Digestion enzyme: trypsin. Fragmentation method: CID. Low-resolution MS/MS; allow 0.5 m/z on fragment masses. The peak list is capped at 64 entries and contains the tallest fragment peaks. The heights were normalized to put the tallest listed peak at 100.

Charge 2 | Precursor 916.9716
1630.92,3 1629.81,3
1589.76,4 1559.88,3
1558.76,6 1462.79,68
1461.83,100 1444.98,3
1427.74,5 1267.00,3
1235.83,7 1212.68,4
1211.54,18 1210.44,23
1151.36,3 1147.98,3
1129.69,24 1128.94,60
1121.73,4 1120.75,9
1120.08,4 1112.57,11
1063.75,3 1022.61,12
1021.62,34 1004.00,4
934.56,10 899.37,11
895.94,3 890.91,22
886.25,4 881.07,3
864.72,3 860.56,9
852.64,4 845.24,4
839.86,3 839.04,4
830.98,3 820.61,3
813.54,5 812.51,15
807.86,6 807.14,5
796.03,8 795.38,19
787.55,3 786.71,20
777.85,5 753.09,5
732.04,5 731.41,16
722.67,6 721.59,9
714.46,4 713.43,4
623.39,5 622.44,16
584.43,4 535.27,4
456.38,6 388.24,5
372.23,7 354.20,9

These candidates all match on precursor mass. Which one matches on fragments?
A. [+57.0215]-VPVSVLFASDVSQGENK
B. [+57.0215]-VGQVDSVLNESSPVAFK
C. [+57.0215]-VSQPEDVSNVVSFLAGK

Best fit: C
How many b and y ions match? 1 for A, 2 for B and 22 for C.

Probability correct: 0.90
Annotation:
b3-H2O	354.20
b3	372.23
y4	388.24
y5	535.27
y6	622.44
y6+i	623.39
b6	713.43
y7	721.59
y14²⁺	731.41
y15-H2O²⁺	786.71
b7-NH3	795.38
b7	812.51
b7+i	813.54
y8	820.61
y16²⁺	839.04
b8	899.37
y9	934.56
y10	1021.62
y10+i	1022.61
b10	1112.57
y11	1120.75
y11+i	1121.73
y12	1235.83
b13-H2O	1427.74
y14	1461.83
y14+i	1462.79
b14	1558.76
b14+i	1559.88
y15	1589.76
b15	1629.81
b15+i	1630.92